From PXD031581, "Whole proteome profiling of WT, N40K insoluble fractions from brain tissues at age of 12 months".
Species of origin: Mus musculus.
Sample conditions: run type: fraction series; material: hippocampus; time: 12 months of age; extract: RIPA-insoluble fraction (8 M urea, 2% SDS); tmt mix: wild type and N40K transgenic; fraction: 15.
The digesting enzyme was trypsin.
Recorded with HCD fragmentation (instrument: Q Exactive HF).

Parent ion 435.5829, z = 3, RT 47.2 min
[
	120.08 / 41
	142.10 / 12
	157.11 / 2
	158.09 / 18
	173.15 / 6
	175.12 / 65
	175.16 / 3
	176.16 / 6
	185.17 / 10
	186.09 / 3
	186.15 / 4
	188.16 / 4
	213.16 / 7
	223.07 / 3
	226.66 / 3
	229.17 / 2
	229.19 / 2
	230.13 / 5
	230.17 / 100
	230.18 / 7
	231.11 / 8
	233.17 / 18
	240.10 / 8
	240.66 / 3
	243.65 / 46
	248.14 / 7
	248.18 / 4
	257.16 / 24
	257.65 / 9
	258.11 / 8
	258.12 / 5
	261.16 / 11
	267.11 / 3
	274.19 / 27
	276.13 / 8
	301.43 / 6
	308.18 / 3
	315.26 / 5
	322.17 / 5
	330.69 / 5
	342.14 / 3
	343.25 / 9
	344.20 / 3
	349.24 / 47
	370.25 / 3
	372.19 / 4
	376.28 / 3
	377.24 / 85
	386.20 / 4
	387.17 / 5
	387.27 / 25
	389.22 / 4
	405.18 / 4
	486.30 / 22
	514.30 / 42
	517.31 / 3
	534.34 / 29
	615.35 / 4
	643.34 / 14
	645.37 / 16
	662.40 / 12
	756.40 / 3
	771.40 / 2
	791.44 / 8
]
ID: (tmt)-FHEQFIVR (0.99)
Mods: a TMT 6/10/11-plex tag on the N-terminus
Backbone bonds with an ion: 7 of 7
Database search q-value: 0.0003
From protein: Fragile X messenger ribonucleoprotein 1 (Fmr1, P35922)
Order taken from the database: none
Marked peaks: 120.08 imm F | 157.11 y1-H2O | 158.09 y1-NH3 | 175.12 y1 | 185.17 internal IV-CO | 213.16 internal IV | 230.17 intact tag | 233.17 internal FI-CO | 240.10 internal EQ-H2O | 248.14 internal QF-CO | 257.16 y2-NH3 | 257.65 b2++ | 258.11 internal EQ | 261.16 internal FI | 267.11 internal HE | 274.19 y2 | 276.13 internal QF | 322.17 b3++ | 349.24 a1 | 370.25 y3-NH3 | 377.24 b1 | 386.20 b4++ | 387.17 internal EQF-H2O | 387.27 y3 | 389.22 internal QFI | 405.18 internal EQF | 486.30 a2 | 514.30 b2 | 517.31 y4-NH3 | 534.34 y4 | 615.35 a3 | 643.34 b3 | 645.37 y5-NH3 | 662.40 y5 | 771.40 b4 | 791.44 y6